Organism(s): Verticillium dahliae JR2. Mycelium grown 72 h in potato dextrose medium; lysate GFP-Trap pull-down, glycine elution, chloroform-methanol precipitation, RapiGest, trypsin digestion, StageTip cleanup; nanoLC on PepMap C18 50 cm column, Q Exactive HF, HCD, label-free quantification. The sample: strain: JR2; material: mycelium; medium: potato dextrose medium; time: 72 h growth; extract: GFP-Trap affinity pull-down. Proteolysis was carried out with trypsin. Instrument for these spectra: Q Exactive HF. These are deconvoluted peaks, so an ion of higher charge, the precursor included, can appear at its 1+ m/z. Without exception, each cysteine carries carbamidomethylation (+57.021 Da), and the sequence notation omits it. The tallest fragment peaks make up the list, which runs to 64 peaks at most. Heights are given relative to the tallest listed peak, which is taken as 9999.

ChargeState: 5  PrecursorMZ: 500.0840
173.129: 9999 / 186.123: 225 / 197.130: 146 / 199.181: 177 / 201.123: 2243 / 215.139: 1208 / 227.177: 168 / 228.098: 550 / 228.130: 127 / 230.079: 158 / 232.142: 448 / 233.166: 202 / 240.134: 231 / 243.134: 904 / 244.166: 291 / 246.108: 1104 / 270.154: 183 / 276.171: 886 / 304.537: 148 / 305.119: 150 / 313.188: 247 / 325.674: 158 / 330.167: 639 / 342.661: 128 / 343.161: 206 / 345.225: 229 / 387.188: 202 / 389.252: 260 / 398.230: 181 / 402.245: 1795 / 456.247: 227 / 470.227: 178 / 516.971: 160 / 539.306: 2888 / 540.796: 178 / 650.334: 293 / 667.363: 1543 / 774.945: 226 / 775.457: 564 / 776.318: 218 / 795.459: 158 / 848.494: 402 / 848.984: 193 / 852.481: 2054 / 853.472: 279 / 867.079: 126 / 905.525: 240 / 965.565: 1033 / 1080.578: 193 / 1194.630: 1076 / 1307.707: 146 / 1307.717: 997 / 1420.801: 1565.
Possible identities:
  TVTGSLEIFKLLNDLGKQHGIGR, probability 99%
Modified residues: none
Molecular formula: C111H186N32O33
Theoretical neutral mass: 2495.3860 Da
Precursor error: -1.0 ppm
Intensity explained: 91%
Bond coverage: 15 of 22
Protein: Argininosuccinate synthase (BJF96_g8571, A0A2J8D106)
Residues: 242-264
Organism: Verticillium dahliae
What each peak is: a2 173.13, y5 539.31, b2 201.12, y8 852.48, y4 402.25, y13 1420.80, y6 667.36, int(LE-CO) 215.14, int(TGS) 246.11, y11 1194.63, y9 965.57, y12 1307.72, int(LE) 243.13, int(FK) 276.17, int(SLE) 330.17, int(TGS-H2O) 228.10, y2 232.14, y15++ 848.49, y6-NH3 650.33, int(IFK) 389.25, y3 345.23, int(LLND) 456.25, y14++ 774.95, int(GK) 186.12, int(LND) 343.16, int(GSLE) 387.19, y10 1080.58, y5++ 270.15, y7++ 398.23, y10++ 540.80, int(LL-CO) 199.18, int(LL) 227.18, y14+++ 516.97, y6-NH3++ 325.67, y7 795.46, int(ND) 230.08